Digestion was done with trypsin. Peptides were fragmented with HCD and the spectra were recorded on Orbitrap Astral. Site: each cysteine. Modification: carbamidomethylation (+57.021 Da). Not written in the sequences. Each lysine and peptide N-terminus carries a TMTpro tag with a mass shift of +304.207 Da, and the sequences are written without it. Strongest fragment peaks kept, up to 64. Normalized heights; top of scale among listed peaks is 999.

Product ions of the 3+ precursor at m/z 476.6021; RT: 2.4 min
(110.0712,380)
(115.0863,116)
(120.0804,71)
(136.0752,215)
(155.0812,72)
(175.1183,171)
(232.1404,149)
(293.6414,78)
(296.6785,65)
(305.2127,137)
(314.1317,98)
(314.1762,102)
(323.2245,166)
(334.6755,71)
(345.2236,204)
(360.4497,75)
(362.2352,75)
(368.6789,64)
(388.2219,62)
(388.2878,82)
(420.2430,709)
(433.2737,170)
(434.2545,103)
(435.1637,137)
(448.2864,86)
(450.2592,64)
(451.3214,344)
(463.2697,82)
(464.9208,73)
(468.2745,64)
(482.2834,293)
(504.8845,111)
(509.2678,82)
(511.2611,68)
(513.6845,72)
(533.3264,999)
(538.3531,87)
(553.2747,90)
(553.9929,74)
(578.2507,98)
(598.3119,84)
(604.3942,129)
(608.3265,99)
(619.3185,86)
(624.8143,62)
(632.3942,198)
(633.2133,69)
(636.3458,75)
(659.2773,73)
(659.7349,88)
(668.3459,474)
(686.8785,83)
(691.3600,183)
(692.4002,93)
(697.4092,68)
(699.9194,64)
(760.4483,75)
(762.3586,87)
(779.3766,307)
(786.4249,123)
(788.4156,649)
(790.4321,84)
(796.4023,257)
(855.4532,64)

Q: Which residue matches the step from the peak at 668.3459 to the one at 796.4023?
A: It works out to 128.0564, which fits glutamine (Q) (residue mass 128.0586).

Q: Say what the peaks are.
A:
175.1183,y1 +R
232.1404,y2 +G
345.2236,y3 +L
482.2834,y4 +H
668.3459,y6 +GE
334.6755,y6++
796.4023,y7 +Q
420.2430,b1 +D
533.3264,b2 +L
632.3942,b3 +V
760.4483,b4 +Q
779.3766,y7-NH3
604.3942,a3
110.0712,imm. H
305.2127,whole tag

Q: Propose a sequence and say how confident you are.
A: {"DLVQGEHLGR": "99%"}